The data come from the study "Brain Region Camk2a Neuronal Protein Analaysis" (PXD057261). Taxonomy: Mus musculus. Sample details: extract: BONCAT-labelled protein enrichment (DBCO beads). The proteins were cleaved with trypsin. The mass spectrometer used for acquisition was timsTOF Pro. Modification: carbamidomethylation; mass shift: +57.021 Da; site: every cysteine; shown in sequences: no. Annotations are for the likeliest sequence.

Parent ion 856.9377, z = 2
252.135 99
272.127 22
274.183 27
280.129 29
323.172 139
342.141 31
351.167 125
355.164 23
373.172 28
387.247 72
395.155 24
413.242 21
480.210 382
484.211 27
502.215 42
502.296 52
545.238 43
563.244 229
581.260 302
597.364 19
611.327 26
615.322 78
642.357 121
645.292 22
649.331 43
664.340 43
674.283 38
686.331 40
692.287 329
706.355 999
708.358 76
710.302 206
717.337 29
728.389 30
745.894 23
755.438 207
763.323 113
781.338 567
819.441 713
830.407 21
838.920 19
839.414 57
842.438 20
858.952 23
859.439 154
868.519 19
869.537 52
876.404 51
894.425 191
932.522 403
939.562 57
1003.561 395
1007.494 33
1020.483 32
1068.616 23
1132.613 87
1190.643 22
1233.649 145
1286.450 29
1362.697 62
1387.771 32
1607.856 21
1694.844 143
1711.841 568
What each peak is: 274.183 y2; 502.296 y4; 649.331 y5; 706.355 y6; 819.441 y7; 932.522 y8; 1003.561 y9; 1132.613 y10; 1233.649 y11; 1362.697 y12; 280.129 b3; 351.167 b4; 480.210 b5; 581.260 b6; 710.302 b7; 781.338 b8; 894.425 b9; 1007.494 b10; 642.357 y6-CH4SO; 755.438 y7-CH4SO; 939.562 y9-CH4SO; 708.358 y13-H2O^2; 563.244 b6-H2O; 692.287 b7-H2O; 763.323 b8-H2O; 876.404 b9-H2O; 252.135 a3; 323.172 a4; 272.127 AAE internal; 373.172 AAET internal
Likeliest peptide: [Glu->pyro-Glu]-EPAAETEALLGM[Oxidation]DLVR - fair
Neutral mass: 1711.861 Da